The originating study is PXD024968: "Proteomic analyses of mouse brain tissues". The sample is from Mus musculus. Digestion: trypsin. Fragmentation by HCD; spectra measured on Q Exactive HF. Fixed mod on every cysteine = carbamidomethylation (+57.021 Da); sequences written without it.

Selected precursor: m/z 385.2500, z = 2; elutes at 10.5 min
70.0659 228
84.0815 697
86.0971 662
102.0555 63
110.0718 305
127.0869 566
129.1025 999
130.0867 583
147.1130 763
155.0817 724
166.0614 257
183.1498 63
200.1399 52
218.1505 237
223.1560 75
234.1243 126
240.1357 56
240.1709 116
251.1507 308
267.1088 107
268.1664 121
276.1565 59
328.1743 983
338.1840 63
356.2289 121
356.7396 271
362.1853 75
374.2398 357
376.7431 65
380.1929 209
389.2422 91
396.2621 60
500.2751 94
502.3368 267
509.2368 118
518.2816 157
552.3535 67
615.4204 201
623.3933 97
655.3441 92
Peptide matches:
- GPIKGVAK (99%)
PTMs: none
Molecular formula: C35H64N10O9
Error: -0.4 ppm
Explained intensity: 68%
Bond coverage: 6 of 7
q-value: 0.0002
Source protein: Titin (Ttn, A2ASS6)
Protein positions: 12860-12867
Taxon: Mus musculus
Neutral mass: 768.485 Da
Order taken from the database: G5-V6
Fragment ions:
Imm-P	70.0659
Imm-K-NH3	84.0815
Imm-L/I	86.0971
a2+	127.0869
y1-H2O+	129.1025
y1-NH3+	130.0867
y1+	147.1130
b2+	155.0817
y2-H2O+	200.1399
y2+	218.1505
a3+	240.1709
b3+	268.1664
y4-H2O+	356.2289
y7++	356.7396
y4+	374.2398
b4+	396.2621
y5+	502.3368
b6+	552.3535
y6+	615.4204
b7+	623.3933